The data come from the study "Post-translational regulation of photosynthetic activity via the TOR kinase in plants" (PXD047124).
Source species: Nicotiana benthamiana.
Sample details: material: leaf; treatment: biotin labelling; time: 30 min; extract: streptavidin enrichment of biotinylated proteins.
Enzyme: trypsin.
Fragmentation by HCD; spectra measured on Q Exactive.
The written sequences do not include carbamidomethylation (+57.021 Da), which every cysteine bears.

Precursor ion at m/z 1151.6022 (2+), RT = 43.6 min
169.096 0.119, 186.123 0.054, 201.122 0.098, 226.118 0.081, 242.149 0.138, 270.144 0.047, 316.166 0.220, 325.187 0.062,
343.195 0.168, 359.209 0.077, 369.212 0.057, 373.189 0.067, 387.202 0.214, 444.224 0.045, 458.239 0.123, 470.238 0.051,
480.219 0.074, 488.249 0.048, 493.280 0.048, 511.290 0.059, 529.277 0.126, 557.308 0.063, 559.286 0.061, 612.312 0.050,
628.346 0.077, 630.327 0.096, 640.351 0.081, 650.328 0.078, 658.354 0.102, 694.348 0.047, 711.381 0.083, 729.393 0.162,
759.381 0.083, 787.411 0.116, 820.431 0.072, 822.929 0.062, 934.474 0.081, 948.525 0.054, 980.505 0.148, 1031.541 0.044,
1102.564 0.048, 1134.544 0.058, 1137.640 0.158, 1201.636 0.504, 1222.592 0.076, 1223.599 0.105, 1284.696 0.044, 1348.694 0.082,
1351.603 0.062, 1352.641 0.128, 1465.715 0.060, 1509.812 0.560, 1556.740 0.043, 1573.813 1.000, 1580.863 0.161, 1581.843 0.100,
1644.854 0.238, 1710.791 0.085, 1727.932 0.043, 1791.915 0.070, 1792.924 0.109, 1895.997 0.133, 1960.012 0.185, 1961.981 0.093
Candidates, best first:
- AAVTPAFAPQFPGLNGLGISM(+15.99)AR (high)
Molecular formula: C104H164N28O29S | Monoisotopic mass: 2301.1940 Da | Error: -1.8 ppm | Bond coverage: 11 of 22 | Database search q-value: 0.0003 | Residues whose order the peaks leave open: A1-V3, P5-A6, P9-Q10, P12-L14, G16-L17, G18-I19, S20-R23
Fragment assignments: 480.219 y4, 650.328 y6, 820.431 y8, 934.474 y9, 1201.636 y12, 1348.694 y13, 1573.813 y15, 787.411 y15²⁺, 1644.854 y16, 822.929 y16²⁺, 1791.915 y17, 1960.012 y19, 980.505 y19²⁺, 242.149 b3, 343.195 b4, 511.290 b6, 658.354 b7, 729.393 b8, 1137.640 y12-CH4SO, 1284.696 y13-CH4SO, 1509.812 y15-CH4SO, 1895.997 y19-CH4SO, 325.187 b4-H2O, 493.280 b6-H2O, 640.351 b7-H2O, 711.381 b8-H2O, 169.096 int PA, 201.122 int VT, 226.118 int PQ, 270.144 int TPA, 316.166 int PAF, 369.212 int AVTP, 373.189 int PQF, 387.202 int PAFA, 444.224 int FAPQ, 470.238 int PQFP, 612.312 int PAFAPQ, 1792.924 y17 13C